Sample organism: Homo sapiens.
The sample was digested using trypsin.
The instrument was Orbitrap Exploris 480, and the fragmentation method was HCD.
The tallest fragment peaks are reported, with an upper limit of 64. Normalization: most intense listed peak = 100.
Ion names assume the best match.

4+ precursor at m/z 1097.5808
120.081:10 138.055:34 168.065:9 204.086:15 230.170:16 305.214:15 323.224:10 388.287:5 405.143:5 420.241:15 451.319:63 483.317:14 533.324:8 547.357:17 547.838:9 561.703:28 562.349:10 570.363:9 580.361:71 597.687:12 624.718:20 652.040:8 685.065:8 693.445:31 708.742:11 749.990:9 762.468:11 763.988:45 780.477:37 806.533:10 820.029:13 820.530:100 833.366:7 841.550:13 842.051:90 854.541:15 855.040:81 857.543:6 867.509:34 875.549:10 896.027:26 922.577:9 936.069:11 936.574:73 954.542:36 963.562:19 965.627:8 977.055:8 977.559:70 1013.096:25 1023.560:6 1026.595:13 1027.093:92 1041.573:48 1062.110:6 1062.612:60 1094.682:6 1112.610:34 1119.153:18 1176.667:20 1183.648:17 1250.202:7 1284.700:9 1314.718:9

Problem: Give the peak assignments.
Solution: 120.081 Imm-F, 305.214 whole tag, 405.143 int(QEM(+15.99)), 420.241 b(1), 451.319 y(1), 483.317 b(3)^2+, 533.324 b(2), 547.357 b(6)^3+, 547.838 b(4)^2+, 562.349 y(2)-18, 580.361 y(2), 597.687 b(7)^3+, 652.040 b(8)^3+, 685.065 b(9)^3+, 693.445 y(3), 708.742 b(10)^3+, 762.468 y(4)-18, 763.988 b(5)^2+, 780.477 y(4), 820.530 b(6)^2+, 867.509 y(5), 896.027 b(7)^2+, 954.542 y(6), 965.627 b(3), 977.559 b(8)^2+, 1023.560 y(7)-18, 1027.093 b(9)^2+, 1041.573 y(7), 1062.612 b(10)^2+, 1112.610 y(8), 1119.153 b(11)^2+, 1176.667 b(12)^2+, 1183.648 y(9), 1250.202 b(13)^2+, 1284.700 y(10), 1314.718 b(14)^2+

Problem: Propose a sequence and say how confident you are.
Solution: (+304.21)-DIK(+304.21)EK(+304.21)LC(+47.98)YVALDFEQEM(+15.99)ATAASSSSLEK(+304.21)
Chance of being right: 0.90